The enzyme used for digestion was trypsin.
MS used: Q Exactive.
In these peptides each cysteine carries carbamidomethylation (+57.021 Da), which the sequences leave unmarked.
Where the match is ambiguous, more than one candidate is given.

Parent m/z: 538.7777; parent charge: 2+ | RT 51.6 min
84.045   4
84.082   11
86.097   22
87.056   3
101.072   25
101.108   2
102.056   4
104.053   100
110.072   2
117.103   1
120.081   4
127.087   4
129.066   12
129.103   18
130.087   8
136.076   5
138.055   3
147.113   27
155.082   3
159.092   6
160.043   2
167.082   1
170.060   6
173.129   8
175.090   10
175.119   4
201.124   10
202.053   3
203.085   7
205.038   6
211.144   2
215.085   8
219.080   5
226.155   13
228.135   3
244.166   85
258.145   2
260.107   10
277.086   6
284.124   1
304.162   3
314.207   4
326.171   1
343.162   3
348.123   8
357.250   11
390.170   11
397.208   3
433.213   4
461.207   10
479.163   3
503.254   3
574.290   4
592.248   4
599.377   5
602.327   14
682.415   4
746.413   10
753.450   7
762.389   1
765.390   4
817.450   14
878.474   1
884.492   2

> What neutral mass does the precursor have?
A neutral mass of 1075.541 Da follows from (m/z − 1.00728) × 2.

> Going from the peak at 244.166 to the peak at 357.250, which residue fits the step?
Between the peaks lies a gap of 113.084, matching leucine or isoleucine (L/I), for which the residue mass is 113.084.

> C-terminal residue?
Lysine [K].

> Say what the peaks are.
y1: 147.113
y2: 244.166
y3: 357.250
y5: 599.377
y6: 746.413
y7: 817.450
b2: 129.066
b3: 260.107
y1-H2O: 129.103
y1-NH3: 130.087
y2-H2O: 226.155
y6-CH4SO: 682.415
y7-CH4SO: 753.450
y8-CH4SO: 884.492
a2: 101.072
int. AM-CO: 175.090
int. AM: 203.085
int. IP: 211.144
int. AM[Oxidation]: 219.080
int. M[Oxidation]E: 277.086
int. AM[Oxidation]E: 348.123
int. M[Oxidation]EI: 390.170
int. AM[Oxidation]EI: 461.207
int. MAM[Oxidation]E: 479.163
int. M[Oxidation]EII: 503.254
imm(E-H2O): 84.045
imm(K-NH3): 84.082
imm(L/I): 86.097
imm(K): 101.108
imm(E): 102.056
imm(M): 104.053

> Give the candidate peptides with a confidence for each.
1. GAMAM[Oxidation]EIIPK [confident]

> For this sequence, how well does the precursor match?
The calculated m/z equals 538.7776; accordingly, the error equals +0.2 ppm.

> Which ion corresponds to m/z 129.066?
m/z 129.066: b2, the first 2 residues (GA), charge 1+.

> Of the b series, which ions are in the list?
b2 and b3.